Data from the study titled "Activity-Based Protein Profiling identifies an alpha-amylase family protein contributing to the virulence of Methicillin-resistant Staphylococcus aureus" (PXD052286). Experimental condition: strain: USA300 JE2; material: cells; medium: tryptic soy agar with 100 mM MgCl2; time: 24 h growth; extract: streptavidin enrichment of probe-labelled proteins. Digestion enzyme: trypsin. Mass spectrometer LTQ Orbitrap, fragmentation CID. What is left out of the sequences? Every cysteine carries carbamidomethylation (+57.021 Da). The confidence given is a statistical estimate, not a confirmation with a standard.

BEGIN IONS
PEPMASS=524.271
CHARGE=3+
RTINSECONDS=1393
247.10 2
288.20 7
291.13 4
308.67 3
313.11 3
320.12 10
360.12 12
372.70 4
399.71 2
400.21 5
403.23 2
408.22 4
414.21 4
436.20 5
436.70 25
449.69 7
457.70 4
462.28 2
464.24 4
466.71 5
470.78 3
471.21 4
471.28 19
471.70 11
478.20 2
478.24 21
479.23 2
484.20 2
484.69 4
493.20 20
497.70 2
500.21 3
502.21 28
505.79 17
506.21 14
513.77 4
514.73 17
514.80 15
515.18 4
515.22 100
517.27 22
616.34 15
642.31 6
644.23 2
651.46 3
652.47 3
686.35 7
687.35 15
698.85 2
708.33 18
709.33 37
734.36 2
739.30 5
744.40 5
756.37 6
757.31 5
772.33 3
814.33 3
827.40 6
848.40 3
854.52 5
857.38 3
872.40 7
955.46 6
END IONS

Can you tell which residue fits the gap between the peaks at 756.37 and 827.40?
Difference 71.03, in line with alanine (A) (residue mass 71.04).

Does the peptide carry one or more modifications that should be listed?
No modifications to list.

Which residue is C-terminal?
Arginine [R].

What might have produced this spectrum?
AVHDLGYAQVNDIR
P(correct): 0.99
Could also be: n/a

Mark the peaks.
288.20  y2
308.67  y5++
372.70  y6++
399.71  y7-NH3++
403.23  y3
408.22  y7++
414.21  b8++
478.24  b9++
517.27  y4
616.34  y5
642.31  b12++
698.85  b13++
744.40  y6
756.37  b7
827.40  b8
955.46  b9